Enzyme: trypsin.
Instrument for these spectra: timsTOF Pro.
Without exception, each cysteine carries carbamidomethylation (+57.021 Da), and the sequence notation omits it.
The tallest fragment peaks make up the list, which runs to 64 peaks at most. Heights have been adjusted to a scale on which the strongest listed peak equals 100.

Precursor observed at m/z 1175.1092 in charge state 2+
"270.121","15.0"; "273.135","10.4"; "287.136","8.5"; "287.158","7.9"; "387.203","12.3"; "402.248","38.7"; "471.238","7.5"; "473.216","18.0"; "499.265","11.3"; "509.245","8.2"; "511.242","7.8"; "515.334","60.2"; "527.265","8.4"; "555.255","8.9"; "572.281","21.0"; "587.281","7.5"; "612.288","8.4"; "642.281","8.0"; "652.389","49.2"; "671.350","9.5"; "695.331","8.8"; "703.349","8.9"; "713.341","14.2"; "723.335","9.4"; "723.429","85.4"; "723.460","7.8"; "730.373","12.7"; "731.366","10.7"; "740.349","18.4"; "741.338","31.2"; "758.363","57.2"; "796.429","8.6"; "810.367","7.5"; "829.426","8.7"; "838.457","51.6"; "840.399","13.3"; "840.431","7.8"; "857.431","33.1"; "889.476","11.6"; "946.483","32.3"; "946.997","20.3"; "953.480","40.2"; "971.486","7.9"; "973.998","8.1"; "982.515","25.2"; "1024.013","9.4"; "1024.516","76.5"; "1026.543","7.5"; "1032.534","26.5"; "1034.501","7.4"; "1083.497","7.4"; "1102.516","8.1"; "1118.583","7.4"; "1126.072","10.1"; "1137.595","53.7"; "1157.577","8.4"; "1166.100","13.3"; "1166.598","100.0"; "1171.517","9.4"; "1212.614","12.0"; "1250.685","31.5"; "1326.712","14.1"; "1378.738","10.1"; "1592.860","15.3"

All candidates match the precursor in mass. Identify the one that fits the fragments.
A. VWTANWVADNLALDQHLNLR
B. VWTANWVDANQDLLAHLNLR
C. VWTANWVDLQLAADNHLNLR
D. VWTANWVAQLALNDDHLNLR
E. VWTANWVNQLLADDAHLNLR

E

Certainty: 99%
Peaks accounted for:
| m/z | ion |
|---|---|
| 287.136 | int TAN |
| 387.203 | b3 |
| 402.248 | y3 |
| 471.238 | int ANWV |
| 473.216 | int WTAN |
| 515.334 | y4 |
| 555.255 | b5-NH3 |
| 572.281 | b5 |
| 652.389 | y5 |
| 723.429 | y6 |
| 740.349 | b6-H2O |
| 741.338 | b6-NH3 |
| 758.363 | b6 |
| 796.429 | y14^2 |
| 838.457 | y7 |
| 840.399 | b7-NH3 |
| 857.431 | b7 |
| 889.476 | y15^2 |
| 946.483 | y16^2 |
| 953.480 | y8 |
| 971.486 | b8 |
| 1024.013 | y18-NH3^2 |
| 1024.516 | y9 |
| 1032.534 | y18^2 |
| 1137.595 | y10 |
| 1166.100 | parent-H2O^2 |
| 1166.598 | parent-NH3^2 |
| 1212.614 | b10 |
| 1250.685 | y11 |
| 1378.738 | y12 |